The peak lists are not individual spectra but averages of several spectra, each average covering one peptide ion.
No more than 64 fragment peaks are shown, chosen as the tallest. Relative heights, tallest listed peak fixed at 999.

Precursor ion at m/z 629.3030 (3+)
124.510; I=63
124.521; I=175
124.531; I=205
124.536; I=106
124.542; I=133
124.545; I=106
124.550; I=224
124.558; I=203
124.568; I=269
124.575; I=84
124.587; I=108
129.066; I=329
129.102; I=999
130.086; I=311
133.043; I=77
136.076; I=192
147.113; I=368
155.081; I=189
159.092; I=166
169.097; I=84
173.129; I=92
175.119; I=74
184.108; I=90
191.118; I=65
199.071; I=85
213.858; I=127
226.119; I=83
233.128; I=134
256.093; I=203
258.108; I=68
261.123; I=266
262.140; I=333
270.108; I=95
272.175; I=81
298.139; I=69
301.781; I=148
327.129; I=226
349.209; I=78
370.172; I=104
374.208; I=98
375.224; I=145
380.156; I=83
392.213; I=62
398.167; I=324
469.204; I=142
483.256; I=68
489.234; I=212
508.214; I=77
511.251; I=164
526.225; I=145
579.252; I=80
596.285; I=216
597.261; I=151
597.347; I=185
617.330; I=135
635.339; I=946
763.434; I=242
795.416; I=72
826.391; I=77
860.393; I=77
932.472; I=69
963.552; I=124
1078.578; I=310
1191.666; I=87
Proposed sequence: AGAGT[Phospho]DAAIDSLKPYLDK (confidence 80%); or AGAGT[Phospho]DAAIDSIKPYLDK (confidence 15%)
Explained peaks (first sequence): 147.113 is y1; 262.140 is y2; 375.224 is y3; 635.339 is y5; 763.434 is y6; 963.552 is y8; 1078.578 is y9; 1191.666 is y10; 129.066 is b2; 129.102 is y1-18; 130.086 is y1-17; 617.330 is y5-18; 526.225 is b7-98; 597.261 is b8-98; 258.108 is int. DAA; 374.208 is int. PYL; 489.234 is int. PYLD; 136.076 is imm Y

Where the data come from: Sample origin: Escherichia coli. Precursor fragmentation: HCD.